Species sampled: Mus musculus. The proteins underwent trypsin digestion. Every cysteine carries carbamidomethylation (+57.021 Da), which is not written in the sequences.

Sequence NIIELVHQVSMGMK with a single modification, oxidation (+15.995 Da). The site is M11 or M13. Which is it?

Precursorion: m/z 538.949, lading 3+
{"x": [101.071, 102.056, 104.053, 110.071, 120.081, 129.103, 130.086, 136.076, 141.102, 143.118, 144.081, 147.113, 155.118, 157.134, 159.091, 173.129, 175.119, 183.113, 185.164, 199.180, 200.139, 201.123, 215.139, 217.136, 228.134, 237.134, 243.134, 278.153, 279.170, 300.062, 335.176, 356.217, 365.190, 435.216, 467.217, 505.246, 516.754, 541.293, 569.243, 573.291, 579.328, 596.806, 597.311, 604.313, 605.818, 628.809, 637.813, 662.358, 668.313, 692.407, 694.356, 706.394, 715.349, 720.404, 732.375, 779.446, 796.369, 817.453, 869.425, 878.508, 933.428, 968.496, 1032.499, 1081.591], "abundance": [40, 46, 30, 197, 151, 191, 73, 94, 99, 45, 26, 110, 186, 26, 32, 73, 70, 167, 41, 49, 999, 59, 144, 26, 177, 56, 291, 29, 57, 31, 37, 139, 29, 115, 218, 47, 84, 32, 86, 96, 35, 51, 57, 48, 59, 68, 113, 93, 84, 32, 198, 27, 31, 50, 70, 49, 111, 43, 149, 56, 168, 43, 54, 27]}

The modification resides on M11; written in full, NIIELVHQVSM[+15.9949]GMK. The evidence from y2 at 278.153 and y3 at 335.176 fits M11 and not M13.

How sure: 98%
Explained peaks:
mz,ion
147.113,y1 +K
278.153,y2 +M
335.176,y3 +G
569.243,y5 +SM[+15.9949]
668.313,y6 +V
796.369,y7 +Q
933.428,y8 +H
467.217,y8++
1032.499,y9 +V
516.754,y9++
573.291,y10++ +L
637.813,y11++ +E
694.356,y12++ +I
228.134,b2 +NI
129.103,y1-H2O
130.086,y1-NH3
505.246,y5-CH4SO
604.313,y6-CH4SO
732.375,y7-CH4SO
869.425,y8-CH4SO
435.216,y8-CH4SO++
968.496,y9-CH4SO
541.293,y10-CH4SO++
605.818,y11-CH4SO++
628.809,y11-H2O++
662.358,y12-CH4SO++
200.139,a2
215.139,internal IE-CO
237.134,internal VH
243.134,internal IE
356.217,internal IIE
365.190,internal VHQ
101.071,imm. Q
102.056,imm. E
104.053,imm. M
110.071,imm. H